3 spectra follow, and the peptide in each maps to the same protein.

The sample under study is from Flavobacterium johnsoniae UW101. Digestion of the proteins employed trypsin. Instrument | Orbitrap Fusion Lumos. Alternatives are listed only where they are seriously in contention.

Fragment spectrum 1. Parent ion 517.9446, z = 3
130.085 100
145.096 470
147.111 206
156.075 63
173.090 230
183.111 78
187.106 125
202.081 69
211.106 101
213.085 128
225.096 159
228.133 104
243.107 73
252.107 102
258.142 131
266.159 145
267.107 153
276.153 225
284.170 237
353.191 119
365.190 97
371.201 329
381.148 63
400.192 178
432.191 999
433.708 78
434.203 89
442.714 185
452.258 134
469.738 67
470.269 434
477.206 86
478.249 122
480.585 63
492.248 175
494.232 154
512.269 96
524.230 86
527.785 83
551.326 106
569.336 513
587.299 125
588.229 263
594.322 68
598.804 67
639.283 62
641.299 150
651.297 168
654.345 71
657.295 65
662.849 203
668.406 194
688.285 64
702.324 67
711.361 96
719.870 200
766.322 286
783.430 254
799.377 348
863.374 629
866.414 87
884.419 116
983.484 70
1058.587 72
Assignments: y5 569.34; y4 470.27; y3 371.20; y7 783.43; y2 284.17; y1 147.11; y11(2+) 662.85; y12(2+) 719.87; y6 668.41; b7(2+) 442.71; b8(2+) 492.25; int(SH) 225.10; b4 494.23; int(HE) 267.11; b5 641.30; y2-18 266.16; y4-18 452.26; int(VS) 187.11; y3-18 353.19; b7 884.42; y5-18 551.33; b2 228.13; int(NH) 252.11; b2-17 211.11; y1-17 130.09; b3 365.19; precursor-17(3+) 512.27; y12-17(2+) 711.36; b7-17(2+) 434.20; b7-18 866.41; b4-17 477.21; b7-18(2+) 433.71; y9 1058.59; b8 983.48; y10(2+) 594.32; int(NHE) 381.15
Proposed sequence: INHEFKN[Deamidated]VVVSHK - very high, 99%

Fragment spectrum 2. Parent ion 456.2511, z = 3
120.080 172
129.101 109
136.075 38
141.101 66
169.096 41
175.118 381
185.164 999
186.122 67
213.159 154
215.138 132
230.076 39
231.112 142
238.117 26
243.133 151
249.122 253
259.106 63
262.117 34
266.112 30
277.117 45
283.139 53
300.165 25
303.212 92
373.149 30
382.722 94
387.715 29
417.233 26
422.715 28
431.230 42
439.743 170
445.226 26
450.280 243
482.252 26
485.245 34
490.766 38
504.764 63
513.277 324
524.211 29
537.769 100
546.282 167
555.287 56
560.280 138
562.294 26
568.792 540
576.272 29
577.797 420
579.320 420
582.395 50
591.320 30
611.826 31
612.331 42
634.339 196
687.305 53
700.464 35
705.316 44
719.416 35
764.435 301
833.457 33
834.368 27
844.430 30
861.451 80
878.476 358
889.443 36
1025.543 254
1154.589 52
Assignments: a2 185.16; y8-18(2+) 568.79; y8(2+) 577.80; y4 579.32; y1 175.12; y6 878.48; y7(2+) 513.28; y5 764.44; y7 1025.54; int(EF-28) 249.12; y3 450.28; y9(2+) 634.34; imm. F 120.08; y6(2+) 439.74; b2 213.16; int(IE) 243.13; int(IE-28) 215.14; y5(2+) 382.72; y2 303.21; y6-17 861.45; y7-17(2+) 504.76; int(EF-18) 259.11; y8 1154.59; int(EF) 277.12; y6-17(2+) 431.23; int(FN) 262.12; int(EFNK[Carbamidomethyl]) 576.27; y4-17 562.29; int(NK[Carbamidomethyl]) 300.17
Proposed sequence: VIEFNK[Carbamidomethyl]EFKR - high, 90%

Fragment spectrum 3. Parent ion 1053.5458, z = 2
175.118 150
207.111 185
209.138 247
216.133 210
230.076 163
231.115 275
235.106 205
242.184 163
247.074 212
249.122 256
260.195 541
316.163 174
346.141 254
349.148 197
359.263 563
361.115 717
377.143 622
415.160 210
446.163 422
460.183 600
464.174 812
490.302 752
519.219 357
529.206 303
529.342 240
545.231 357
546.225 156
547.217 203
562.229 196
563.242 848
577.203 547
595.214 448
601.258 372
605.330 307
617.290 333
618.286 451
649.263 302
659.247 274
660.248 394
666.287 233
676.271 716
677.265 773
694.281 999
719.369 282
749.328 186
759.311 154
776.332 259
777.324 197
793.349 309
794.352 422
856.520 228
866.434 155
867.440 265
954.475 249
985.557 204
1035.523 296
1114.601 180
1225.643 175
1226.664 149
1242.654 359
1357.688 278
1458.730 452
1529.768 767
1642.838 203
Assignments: y14 1529.77; y13 1458.73; y11 1242.65; y12 1357.69; y5 529.34; y8 856.52; b2 216.13; y9 985.56; y15 1642.84; y10 1114.60; y11-17 1225.64; y1 175.12
Proposed sequence: SKTFIATDQEEVVEGVVVR - very high, 99%

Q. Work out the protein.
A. 30S ribosomal protein S1 (rpsA, A5FG81).

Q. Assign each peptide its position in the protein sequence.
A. SKTFIATDQEEVVEGVVVR (40-58), INHEFKNVVVSHK (184-196), VIEFNKEFKR (526-535).

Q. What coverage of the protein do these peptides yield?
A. covered=42; length=591 residues; coverage=7%